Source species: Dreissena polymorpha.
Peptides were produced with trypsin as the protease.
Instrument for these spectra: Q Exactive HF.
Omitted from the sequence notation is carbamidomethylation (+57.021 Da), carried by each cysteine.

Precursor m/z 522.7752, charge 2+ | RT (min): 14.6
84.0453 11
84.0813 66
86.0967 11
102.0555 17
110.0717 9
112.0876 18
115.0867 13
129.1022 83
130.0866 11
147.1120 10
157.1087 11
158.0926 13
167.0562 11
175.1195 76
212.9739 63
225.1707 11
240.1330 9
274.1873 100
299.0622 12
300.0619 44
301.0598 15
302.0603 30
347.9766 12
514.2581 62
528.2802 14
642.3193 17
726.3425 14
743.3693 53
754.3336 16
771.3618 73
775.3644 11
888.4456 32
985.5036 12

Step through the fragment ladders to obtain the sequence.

In neutral form, the 2+ precursor at m/z 522.7752 has a mass of 1043.536 Da.

Reading from the C-terminal end, the y series starts at water plus a proton (19.018):
y1 175.1195: +156.1017 = R
y2 274.1873: +99.0678 = V
y 775.3644: +501.1771 = an unassigned stretch
y 888.4456: +113.0812 = L/I
Interval from the last y ion to the full peptide (MH+): 156.10 = R

b ions in order from the N-terminus, measured from a proton (1.007):
b 528.2802: +527.2729 = an unassigned stretch
b 642.3193: +114.0391 = N
b 771.3618: +129.0425 = E
From the final b ion to the whole peptide (MH+ minus water): 255.17 = possibly R + V

The complement of y 775.3644 lies 258.09 from b 528.2802: a mass that would fit E + E

Together the steps give RL<258.09>NEVR, with each open stretch written as its mass. Leu and Ile weigh the same, so both are written L.

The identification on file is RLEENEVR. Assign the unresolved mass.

- EE: calculated 258.085, observed 258.09
Whole peptide: calculated 1043.536 Da, measured 1043.536.

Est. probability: 0.99
Peak annotations:
175.1195: y1
274.1873: y2
775.3644: y6
888.4456: y7
528.2802: b4
642.3193: b5
771.3618: b6
157.1087: y1-H2O
158.0926: y1-NH3
754.3336: b6-NH3
743.3693: a6
514.2581: parent-NH3^2+
84.0453: E-H2O immonium
86.0967: L/I immonium
102.0555: E immonium
112.0876: R-NH3 immonium